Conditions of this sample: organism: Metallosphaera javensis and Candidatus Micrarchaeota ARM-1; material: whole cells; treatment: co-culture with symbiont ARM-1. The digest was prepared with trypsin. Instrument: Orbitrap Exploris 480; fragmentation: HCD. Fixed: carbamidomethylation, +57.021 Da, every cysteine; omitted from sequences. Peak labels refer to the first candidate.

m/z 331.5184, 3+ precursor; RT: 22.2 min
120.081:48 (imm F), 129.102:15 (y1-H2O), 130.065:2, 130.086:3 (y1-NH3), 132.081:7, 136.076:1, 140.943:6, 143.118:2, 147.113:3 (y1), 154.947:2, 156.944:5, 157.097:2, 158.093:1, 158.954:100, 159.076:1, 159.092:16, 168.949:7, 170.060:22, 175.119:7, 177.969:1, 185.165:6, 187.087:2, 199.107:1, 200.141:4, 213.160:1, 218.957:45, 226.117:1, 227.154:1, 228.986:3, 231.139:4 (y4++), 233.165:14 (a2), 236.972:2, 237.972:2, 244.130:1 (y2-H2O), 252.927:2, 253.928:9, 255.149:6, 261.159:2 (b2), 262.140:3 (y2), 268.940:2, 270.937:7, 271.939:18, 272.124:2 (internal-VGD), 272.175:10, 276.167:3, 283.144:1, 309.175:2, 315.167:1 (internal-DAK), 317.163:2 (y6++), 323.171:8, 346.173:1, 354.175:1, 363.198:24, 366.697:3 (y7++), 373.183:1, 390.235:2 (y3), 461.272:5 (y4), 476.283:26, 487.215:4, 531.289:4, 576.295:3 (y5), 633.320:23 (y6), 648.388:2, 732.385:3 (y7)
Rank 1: FIVGDAKDK (secure, 99%)
PTMs: none
Formula: C45H73N11O14
Precursor mass error: -0.5 ppm
Matched intensity: 26%
Bond coverage: 7 of 8
Neutral mass: 991.533 Da